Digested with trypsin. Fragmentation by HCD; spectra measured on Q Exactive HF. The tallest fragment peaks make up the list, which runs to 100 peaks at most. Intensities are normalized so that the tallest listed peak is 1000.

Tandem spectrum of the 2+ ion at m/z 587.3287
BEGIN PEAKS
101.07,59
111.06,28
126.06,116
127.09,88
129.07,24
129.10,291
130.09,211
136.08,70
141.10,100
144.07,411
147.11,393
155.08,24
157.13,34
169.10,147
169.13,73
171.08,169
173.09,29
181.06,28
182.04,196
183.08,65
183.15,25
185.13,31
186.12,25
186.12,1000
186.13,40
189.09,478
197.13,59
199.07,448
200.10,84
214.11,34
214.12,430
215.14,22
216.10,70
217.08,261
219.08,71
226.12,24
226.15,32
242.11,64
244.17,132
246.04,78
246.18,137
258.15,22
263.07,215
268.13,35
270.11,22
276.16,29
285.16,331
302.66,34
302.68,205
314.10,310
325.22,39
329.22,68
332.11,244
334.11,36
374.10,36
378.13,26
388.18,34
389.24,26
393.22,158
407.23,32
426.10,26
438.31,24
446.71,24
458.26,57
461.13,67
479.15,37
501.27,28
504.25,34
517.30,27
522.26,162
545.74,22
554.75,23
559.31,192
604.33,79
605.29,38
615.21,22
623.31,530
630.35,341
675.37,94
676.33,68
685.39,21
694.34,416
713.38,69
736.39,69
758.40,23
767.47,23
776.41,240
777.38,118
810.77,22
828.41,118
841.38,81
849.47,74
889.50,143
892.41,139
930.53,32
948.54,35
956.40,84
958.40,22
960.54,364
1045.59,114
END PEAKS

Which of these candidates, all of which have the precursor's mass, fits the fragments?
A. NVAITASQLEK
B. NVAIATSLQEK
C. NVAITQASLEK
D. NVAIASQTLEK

The answer is A. Matches among the b and y ions: 11 for A, 9 for B, 9 for C and 8 for D.

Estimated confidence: confident
Annotation:
ion	m/z
Q immonium	101.07
y1-H2O	129.10
y1-NH3	130.09
y1	147.11
a2	186.12
b2	214.12
y2-H2O	258.15
b3-NH3	268.13
y2	276.16
b3	285.16
internal TASQ	388.18
y3	389.24
y4	517.30
y5	604.33
y6	675.37
y7-H2O	758.40
y7	776.41
y8	889.50
y9	960.54
Probably co-isolated: KPVILTDYPK (2+, m/z 587.35): b2 226.15, y2 244.17, b3 325.22, y3 407.23, b4 438.31, y4 522.26, y5 623.31, y6 736.39, b7 767.47, y7 849.47, b8 930.53, y8 948.54, y9 1045.59